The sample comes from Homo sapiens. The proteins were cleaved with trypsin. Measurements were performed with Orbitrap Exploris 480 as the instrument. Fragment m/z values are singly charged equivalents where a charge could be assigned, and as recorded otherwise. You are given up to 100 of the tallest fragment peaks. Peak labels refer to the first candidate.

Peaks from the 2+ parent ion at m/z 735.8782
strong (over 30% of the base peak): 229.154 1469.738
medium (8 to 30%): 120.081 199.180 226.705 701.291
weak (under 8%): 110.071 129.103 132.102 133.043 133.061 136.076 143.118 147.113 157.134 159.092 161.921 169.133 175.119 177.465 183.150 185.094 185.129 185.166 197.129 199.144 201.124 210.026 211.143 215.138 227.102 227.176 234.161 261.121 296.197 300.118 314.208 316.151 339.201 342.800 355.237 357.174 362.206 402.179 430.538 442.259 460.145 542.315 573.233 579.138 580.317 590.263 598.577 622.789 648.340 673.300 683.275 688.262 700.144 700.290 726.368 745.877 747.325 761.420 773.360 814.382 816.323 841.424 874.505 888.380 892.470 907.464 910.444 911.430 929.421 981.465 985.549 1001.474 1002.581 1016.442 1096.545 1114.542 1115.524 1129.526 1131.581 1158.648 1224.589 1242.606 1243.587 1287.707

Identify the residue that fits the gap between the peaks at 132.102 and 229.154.
Subtraction gives 97.052, which matches the residue mass of proline (P) (97.053).

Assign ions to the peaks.
| m/z | ion |
|---|---|
| 132.102 | y1 |
| 229.154 | y2 |
| 929.421 | y8 |
| 227.176 | b2 |
| 314.208 | b3 |
| 542.315 | b5 |
| 841.424 | b8 |
| 1001.474 | b9 |
| 1114.542 | b10 |
| 1242.606 | b11 |
| 211.143 | y2-H2O |
| 339.201 | y3-H2O |
| 814.382 | y7-H2O |
| 911.430 | y8-H2O |
| 296.197 | b3-H2O |
| 1096.545 | b10-H2O |
| 1224.589 | b11-H2O |
| 199.180 | a2 |
| 300.118 | int. DPS |
| 316.151 | int. SLD |
| 402.179 | int. C(cam)LQ |
| 573.233 | int. PSDC(cam)L |
| 701.291 | int. PSDC(cam)LQ |
| 133.043 | immonium C(cam) |

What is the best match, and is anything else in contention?
IISLDPSDC(cam)LQPL (99%)

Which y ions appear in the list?
y1, y2 and y8.

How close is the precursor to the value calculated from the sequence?
The calculated value is m/z 735.8791, and the resulting error is -1.2 ppm.